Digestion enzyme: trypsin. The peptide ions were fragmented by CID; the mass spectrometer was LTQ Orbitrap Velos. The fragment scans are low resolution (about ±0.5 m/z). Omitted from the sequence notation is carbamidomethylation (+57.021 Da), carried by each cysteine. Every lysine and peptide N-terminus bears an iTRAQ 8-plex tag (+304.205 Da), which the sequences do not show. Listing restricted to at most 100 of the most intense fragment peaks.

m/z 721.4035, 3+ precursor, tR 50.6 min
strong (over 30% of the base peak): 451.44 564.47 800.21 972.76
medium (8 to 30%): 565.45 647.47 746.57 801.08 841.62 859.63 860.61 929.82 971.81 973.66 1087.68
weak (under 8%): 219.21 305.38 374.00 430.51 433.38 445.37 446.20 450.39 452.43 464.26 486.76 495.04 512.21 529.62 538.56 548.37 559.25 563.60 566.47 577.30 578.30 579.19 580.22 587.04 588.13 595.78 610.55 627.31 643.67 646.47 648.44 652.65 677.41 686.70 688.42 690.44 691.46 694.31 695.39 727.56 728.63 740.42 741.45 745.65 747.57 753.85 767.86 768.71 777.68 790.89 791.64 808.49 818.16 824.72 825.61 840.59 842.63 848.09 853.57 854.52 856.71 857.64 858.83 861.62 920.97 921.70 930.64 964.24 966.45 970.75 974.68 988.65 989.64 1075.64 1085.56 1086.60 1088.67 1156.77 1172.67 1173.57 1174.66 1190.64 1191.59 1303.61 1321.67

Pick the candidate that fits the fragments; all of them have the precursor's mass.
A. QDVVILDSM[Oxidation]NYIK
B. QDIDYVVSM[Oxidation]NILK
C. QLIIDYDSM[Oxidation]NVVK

A = QDVVILDSM[Oxidation]NYIK.

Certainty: almost certain, 99%
Fragment ions: 451.44 y1; 452.43 y1 iso1; 538.56 y6^2+; 548.37 b2; 564.47 y2; 565.45 y2 iso1; 587.04 y7-H2O^2+; 588.13 b8^2+; 647.47 b3; 648.44 b3 iso1; 727.56 y3; 728.63 y3 iso1; 746.57 b4; 747.57 b4 iso1; 800.21 b11^2+; 841.62 y4; 859.63 b5; 860.61 b5 iso1; 972.76 b6; 973.66 b6 iso1; 988.65 y5; 989.64 y5 iso1; 1087.68 b7; 1088.67 b7 iso1; 1174.66 b8; 1190.64 y7; 1191.59 y7 iso1